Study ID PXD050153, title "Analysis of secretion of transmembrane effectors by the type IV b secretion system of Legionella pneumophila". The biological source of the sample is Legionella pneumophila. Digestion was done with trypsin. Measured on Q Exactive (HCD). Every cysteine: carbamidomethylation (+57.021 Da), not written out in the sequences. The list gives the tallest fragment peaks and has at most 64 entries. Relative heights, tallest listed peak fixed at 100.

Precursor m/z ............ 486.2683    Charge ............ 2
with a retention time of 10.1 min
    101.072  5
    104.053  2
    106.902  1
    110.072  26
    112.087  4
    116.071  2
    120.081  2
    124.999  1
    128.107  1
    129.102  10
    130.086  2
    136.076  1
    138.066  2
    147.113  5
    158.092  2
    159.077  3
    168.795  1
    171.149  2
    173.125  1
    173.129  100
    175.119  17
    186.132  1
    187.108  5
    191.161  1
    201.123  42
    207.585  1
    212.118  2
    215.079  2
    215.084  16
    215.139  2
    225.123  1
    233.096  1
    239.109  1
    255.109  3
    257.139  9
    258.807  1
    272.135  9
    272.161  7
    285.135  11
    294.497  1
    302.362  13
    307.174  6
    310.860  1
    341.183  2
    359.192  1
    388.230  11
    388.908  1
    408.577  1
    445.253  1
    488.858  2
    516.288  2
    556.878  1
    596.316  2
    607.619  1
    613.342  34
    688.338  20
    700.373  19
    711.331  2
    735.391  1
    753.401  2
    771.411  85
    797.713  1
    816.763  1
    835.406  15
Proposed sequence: TVASPGQGVR (98%)
Modified residues: none; Formula: C40H70N14O14; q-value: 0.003; Measured neutral mass: 970.522 Da; Termini: one end was not made by the enzyme; Order not shown by the fragments: T1-V2, G6-V9
Fragment annotation:
    101.072  5 <immonium Q>
    104.053  2 <none>
    106.902  1 <none>
    110.072  26 <none>
    112.087  4 <immonium R-NH3>
    116.071  2 <none>
    120.081  2 <none>
    124.999  1 <none>
    128.107  1 <none>
    129.102  10 <none>
    130.086  2 <none>
    136.076  1 <none>
    138.066  2 <none>
    147.113  5 <none>
    158.092  2 <y(1)-NH3>
    159.077  3 <internal-AS>
    168.795  1 <none>
    171.149  2 <none>
    173.125  1 <none>
    173.129  100 <a(2)>
    175.119  17 <y(1)>
    186.132  1 <none>
    187.108  5 <none>
    191.161  1 <none>
    201.123  42 <b(2)>
    207.585  1 <none>
    212.118  2 <none>
    215.079  2 <none>
    215.084  16 <none>
    215.139  2 <none>
    225.123  1 <none>
    233.096  1 <none>
    239.109  1 <none>
    255.109  3 <none>
    257.139  9 <none>
    258.807  1 <none>
    272.135  9 <none>
    272.161  7 <b(3)>
    285.135  11 <none>
    294.497  1 <none>
    302.362  13 <none>
    307.174  6 <y(6)^2>
    310.860  1 <none>
    341.183  2 <b(4)-H2O>
    359.192  1 <b(4)>
    388.230  11 <none>
    388.908  1 <none>
    408.577  1 <none>
    445.253  1 <none>
    488.858  2 <none>
    516.288  2 <y(5)>
    556.878  1 <none>
    596.316  2 <y(6)-NH3>
    607.619  1 <none>
    613.342  34 <y(6)>
    688.338  20 <none>
    700.373  19 <y(7)>
    711.331  2 <none>
    735.391  1 <none>
    753.401  2 <y(8)-H2O>
    771.411  85 <y(8)>
    797.713  1 <none>
    816.763  1 <none>
    835.406  15 <none>